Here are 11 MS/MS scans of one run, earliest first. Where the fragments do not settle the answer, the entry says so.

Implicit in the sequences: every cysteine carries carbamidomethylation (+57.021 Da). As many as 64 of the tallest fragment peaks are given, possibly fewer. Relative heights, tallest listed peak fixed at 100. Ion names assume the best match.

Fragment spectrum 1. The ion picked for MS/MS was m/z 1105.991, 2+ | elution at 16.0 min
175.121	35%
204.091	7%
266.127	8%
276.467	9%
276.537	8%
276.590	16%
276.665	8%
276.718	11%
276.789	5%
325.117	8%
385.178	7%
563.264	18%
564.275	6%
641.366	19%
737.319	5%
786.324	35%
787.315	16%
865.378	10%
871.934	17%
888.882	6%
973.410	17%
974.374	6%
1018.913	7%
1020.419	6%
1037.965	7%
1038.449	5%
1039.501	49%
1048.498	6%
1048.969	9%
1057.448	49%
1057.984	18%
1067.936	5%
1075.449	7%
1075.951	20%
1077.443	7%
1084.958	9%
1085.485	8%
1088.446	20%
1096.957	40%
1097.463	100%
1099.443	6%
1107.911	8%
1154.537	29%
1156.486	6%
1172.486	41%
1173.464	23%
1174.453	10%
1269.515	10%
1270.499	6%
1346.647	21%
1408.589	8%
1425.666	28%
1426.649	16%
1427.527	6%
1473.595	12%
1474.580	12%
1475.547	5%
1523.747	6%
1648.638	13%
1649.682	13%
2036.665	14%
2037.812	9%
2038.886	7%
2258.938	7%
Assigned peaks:
  175.121 y1 +R
  563.264 y4 +QME
  1039.501 y8
  1154.537 y9 +D
  1425.666 y11 +RD
  973.410 y15^2
  266.127 b2 +HQ
  786.324 b6
  1057.448 b8 +RD
  1172.486 b9 +D
  888.882 b14^2
  1018.913 b16^2 +ME
  1408.589 y11-NH3
  385.178 b3-H2O
  1096.957 prec-H2O^2
  1097.463 prec-NH3^2
Best candidate: HQHMHDRDDLYAEQMER
ID confidence: 90%

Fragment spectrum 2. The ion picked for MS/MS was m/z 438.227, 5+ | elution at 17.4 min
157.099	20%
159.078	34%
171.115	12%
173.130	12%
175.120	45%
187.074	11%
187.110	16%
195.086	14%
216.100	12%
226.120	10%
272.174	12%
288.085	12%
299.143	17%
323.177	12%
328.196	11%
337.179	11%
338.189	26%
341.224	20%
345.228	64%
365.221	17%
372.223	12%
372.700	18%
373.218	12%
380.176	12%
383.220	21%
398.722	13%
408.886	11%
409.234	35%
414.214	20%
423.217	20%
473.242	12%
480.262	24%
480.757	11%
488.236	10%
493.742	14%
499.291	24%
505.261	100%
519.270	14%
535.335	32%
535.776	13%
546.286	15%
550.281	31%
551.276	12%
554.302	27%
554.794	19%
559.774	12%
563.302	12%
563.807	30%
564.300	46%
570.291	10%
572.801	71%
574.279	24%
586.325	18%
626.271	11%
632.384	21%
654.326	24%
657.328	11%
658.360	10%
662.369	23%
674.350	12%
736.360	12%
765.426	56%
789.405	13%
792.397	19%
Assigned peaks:
  175.120 y1 +R
  345.228 y3 +GL
  505.261 y4 +C
  171.115 b2 +VA
  574.279 b5 +EHH
  337.179 b6^2 +V
  372.700 b7^2 +A
  423.217 b8^2 +T
  792.397 b15^2
  328.196 y3-NH3
  488.236 y4-NH3
  414.214 b8-H2O^2
  546.286 a5
Best candidate: VAEHHVATLSGHSQEVCGLR
ID confidence: 90%

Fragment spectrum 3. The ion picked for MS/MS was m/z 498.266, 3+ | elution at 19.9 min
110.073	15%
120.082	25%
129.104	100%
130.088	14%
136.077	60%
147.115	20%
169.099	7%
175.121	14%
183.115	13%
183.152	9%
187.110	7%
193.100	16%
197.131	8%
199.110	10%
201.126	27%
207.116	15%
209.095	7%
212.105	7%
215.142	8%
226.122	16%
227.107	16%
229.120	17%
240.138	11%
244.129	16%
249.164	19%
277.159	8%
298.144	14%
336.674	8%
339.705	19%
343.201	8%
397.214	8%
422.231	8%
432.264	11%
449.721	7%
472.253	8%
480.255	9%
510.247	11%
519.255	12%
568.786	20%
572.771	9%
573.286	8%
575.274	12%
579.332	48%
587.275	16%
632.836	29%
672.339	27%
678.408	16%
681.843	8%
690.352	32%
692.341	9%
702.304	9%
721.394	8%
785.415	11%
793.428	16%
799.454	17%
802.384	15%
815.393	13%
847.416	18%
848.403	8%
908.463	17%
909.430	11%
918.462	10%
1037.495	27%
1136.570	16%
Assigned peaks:
  175.121 y1 +R
  908.463 y8
  1037.495 y9 +E
  519.255 y9^2
  1136.570 y10 +V
  568.786 y10^2
  244.129 b2 +KD
  510.247 y9-H2O^2
  226.122 b2-H2O
  227.107 b2-NH3
  120.082 immonium F
Best candidate: KDLVEGFTDAEIR
ID confidence: 90%

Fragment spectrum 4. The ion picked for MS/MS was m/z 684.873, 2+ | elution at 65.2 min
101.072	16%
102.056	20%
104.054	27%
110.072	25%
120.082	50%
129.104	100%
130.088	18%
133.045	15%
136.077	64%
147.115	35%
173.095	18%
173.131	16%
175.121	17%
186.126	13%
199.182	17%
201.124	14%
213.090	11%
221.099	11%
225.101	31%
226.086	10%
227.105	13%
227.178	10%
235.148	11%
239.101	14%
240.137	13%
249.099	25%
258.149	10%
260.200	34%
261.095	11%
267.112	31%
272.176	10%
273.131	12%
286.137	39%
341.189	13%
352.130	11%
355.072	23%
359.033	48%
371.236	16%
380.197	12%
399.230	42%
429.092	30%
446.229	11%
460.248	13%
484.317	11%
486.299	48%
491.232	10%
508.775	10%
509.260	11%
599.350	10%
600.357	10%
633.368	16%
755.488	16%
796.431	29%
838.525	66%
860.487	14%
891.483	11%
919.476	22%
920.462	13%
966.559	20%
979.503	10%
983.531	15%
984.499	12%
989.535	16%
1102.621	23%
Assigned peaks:
  147.115 y1 +K
  260.200 y2 +L
  860.487 y7
  989.535 y8 +E
  1102.621 y9 +L
  267.112 b2 +EH
  380.197 b3 +L
  491.232 b8^2
  129.104 y1-H2O
  130.088 y1-NH3
  371.236 y3-NH3
  599.350 y5-NH3
  249.099 b2-H2O
  102.056 a1
  101.072 immonium Q
  104.054 immonium M
  110.072 immonium H
Best candidate: EHLEMLIDQLK
ID confidence: 99%

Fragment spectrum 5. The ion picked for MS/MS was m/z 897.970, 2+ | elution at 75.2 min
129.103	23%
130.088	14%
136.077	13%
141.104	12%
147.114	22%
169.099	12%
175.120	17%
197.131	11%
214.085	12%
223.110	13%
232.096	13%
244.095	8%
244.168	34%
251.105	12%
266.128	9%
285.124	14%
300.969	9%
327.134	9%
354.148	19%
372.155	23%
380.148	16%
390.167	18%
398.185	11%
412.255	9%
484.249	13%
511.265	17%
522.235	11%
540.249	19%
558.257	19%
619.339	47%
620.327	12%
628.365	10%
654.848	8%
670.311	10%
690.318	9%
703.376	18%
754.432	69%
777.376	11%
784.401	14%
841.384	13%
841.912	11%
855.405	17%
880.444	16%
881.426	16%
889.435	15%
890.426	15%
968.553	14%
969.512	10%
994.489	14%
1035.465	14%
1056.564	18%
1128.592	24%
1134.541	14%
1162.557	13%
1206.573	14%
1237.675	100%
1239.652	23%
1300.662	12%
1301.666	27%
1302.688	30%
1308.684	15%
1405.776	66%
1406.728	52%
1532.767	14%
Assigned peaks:
  147.114 y1 +K
  244.168 y2 +P
  754.432 y6
  968.553 y8 +TL
  1237.675 y11 +PGD
  619.339 y11^2
  1308.684 y12 +A
  654.848 y12^2
  1405.776 y13 +P
  703.376 y13^2
  232.096 b3 +SGS
  390.167 b5 +AS
  558.257 b7 +PA
  129.103 y1-H2O
  130.088 y1-NH3
  214.085 b3-H2O
  285.124 b4-H2O
  372.155 b5-H2O
  540.249 b7-H2O
  889.435 prec-NH3^2
  398.185 int PWN
Best candidate: SGSASPAPGDTLPWNLPK
ID confidence: 90%

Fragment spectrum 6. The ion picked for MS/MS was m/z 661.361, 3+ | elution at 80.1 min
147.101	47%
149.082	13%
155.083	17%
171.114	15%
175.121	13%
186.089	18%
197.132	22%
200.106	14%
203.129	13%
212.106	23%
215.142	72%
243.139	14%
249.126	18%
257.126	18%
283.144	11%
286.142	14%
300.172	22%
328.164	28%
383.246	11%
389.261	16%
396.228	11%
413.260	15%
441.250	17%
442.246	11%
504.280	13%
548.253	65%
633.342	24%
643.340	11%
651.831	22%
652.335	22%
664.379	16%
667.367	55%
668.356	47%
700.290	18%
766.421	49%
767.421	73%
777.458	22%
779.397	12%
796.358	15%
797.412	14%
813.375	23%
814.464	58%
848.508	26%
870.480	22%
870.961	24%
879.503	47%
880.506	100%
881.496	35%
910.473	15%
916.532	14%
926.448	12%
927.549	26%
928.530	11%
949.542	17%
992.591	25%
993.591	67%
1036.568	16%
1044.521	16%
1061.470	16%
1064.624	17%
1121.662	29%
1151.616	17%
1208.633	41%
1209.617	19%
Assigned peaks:
  383.246 y3 +HVK
  814.464 y7
  927.549 y8 +I
  813.375 b8
  796.358 b8-NH3
  215.142 a2
Best candidate: EIPNGNTSELIFNAVHVK
ID confidence: 60%
Other possibilities: something unlisted (prob. 40%)

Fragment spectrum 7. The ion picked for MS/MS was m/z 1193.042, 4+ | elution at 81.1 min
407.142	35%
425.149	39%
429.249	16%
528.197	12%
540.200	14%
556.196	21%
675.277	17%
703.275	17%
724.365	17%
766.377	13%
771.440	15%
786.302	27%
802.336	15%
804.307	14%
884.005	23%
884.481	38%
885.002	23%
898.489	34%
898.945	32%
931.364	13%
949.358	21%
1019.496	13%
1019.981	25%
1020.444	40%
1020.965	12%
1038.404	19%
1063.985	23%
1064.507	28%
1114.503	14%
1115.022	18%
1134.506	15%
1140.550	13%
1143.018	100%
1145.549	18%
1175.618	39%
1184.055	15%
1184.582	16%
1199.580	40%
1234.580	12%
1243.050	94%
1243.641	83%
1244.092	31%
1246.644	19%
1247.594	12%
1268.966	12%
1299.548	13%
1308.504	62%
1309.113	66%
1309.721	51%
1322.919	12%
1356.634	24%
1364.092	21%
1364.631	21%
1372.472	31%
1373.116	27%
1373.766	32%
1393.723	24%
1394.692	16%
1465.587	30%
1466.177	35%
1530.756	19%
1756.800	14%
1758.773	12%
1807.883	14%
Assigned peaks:
  429.249 y4
  771.440 y6 +WR
  1246.644 y10
  1393.723 y11 +F
  1530.756 y12 +H
  1063.985 y17^2
  1114.503 y18^2 +T
  1143.018 y19^2 +G
  1199.580 y20^2 +L
  1758.773 y30^2
  425.149 b3 +YTC
  556.196 b4 +M
  804.307 b6 +FT
  1038.404 b8 +YA
  1134.506 y19-NH3^2
  1234.580 y21-NH3^2
  407.142 b3-H2O
  786.302 b6-H2O
  949.358 b7-H2O
  528.197 a4
Best candidate: YTCMFTYASQGGTNEQWQMSLGTSEDHQHFTCTIWRPQGK
ID confidence: 90%

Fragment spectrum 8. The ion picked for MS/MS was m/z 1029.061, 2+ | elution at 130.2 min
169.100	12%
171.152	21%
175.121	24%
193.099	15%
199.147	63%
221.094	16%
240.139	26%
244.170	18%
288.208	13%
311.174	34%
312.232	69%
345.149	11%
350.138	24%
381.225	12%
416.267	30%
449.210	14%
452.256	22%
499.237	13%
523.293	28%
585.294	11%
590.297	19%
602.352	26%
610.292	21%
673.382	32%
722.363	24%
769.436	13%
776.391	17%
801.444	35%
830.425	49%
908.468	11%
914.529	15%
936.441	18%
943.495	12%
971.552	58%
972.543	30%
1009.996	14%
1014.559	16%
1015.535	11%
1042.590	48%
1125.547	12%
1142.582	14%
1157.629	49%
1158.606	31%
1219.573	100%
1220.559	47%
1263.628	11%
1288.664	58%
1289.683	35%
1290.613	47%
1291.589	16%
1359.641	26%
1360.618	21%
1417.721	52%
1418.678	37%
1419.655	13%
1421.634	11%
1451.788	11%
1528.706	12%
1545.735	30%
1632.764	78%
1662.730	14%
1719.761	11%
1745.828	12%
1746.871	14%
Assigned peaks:
  175.121 y1 +R
  288.208 y2 +L
  416.267 y3 +Q
  602.352 y4 +W
  673.382 y5 +A
  801.444 y6 +Q
  914.529 y7 +L
  971.552 y8 +G
  1042.590 y9 +A
  1157.629 y10 +D
  1288.664 y11 +M
  1417.721 y12 +E
  199.147 b2 +VV
  312.232 b3 +L
  1015.535 b9
  171.152 a2
Best candidate: VVLLSQEMDAGLQAWQLR
ID confidence: 99%

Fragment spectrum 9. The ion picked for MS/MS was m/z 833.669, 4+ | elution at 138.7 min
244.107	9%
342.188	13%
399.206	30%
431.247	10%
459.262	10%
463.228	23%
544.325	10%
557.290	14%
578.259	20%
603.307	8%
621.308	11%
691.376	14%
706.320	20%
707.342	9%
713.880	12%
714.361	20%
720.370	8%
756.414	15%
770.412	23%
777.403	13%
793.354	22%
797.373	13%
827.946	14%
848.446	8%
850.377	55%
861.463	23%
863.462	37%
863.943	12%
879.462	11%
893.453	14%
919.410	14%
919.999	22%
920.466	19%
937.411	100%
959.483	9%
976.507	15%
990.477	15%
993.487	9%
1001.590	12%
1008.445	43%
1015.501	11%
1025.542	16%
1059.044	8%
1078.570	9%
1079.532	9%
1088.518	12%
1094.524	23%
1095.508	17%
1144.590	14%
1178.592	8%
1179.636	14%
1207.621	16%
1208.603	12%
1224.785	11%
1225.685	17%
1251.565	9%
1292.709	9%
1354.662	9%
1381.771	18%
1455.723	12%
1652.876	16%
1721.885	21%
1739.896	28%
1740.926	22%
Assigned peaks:
  463.228 y4
  578.259 y5 +D
  706.320 y6 +Q
  793.354 y7 +S
  850.377 y8 +G
  937.411 y9 +S
  1008.445 y10 +A
  1251.565 y12 +GW
  544.325 b5
  691.376 b6 +F
  713.880 b12^2
  770.412 b13^2 +L
  1652.876 b14 +L
  1739.896 b15 +S
  919.410 y9-H2O
  1721.885 b15-H2O
  861.463 b15-H2O^2
  399.206 int PPFG
Best candidate: APVYLFEQVQHNLLSPPFGWASGSQDSNSR
ID confidence: 90%

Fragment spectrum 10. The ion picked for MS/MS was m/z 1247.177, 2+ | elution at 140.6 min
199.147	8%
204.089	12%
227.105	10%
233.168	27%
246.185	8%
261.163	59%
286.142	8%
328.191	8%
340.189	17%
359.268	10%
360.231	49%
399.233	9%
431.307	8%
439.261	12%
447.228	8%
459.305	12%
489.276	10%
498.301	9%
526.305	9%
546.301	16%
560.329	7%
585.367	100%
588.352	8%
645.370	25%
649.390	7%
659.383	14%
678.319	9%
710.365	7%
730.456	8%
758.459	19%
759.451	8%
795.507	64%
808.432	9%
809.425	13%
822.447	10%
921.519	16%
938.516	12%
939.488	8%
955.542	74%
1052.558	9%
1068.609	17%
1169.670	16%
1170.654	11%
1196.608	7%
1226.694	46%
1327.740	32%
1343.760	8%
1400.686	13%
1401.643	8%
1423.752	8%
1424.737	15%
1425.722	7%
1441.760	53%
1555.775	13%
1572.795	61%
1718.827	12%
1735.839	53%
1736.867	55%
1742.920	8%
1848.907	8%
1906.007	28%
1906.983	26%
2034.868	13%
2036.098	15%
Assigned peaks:
  246.185 y2 +VK
  359.268 y3 +L
  585.367 y5 +PE
  795.507 y7 +PL
  955.542 y8 +C
  1068.609 y9 +I
  1169.670 y10 +T
  1226.694 y11 +G
  1327.740 y12 +T
  1906.007 y17
  261.163 b2 +FI
  360.231 b3 +V
  459.305 b4 +V
  588.352 b5 +E
  645.370 b6 +G
  758.459 b7 +L
  921.519 b8 +Y
  1052.558 b9 +M
  1425.722 b13
  938.516 y8-NH3
  1423.752 y13-H2O
  1424.737 y13-NH3
  233.168 a2
  431.307 a4
  730.456 a7
  199.147 int VV
  227.105 int PE
  286.142 int VEG
  328.191 int VVE
  340.189 int LPE
  439.261 int PELV
Best candidate: FIVVEGLYMNTGTICPLPELVK
ID confidence: 99%

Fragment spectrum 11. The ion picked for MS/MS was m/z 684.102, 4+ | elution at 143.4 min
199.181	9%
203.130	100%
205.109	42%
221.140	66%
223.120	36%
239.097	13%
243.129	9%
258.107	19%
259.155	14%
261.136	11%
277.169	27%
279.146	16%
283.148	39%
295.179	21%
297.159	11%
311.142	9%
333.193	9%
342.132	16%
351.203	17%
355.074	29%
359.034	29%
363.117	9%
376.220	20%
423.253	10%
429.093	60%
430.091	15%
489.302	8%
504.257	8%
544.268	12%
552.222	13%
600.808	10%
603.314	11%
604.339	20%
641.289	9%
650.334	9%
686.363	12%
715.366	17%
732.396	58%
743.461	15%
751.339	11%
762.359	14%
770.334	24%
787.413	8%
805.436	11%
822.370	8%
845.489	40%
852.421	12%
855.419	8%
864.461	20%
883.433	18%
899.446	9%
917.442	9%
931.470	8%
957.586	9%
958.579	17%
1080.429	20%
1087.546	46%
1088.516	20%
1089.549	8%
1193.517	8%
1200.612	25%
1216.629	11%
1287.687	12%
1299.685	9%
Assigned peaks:
  899.446 y8
  1087.546 y10 +ST
  544.268 y10^2
  1200.612 y11 +I
  600.808 y11^2
  1299.685 y12 +V
  650.334 y12^2
  852.421 y16^2
  258.107 b3 +GEA
  917.442 b9
Best candidate: GEAICMAIALMTTAVISTCDHGIVAK
ID confidence: 60%
Other possibilities: something unlisted (prob. 40%)

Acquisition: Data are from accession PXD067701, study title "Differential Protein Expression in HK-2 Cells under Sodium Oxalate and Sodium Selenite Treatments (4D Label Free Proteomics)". The specimen is from Homo sapiens. The proteins were cleaved with trypsin. Tandem mass spectra were obtained on Q Exactive by means of HCD fragmentation.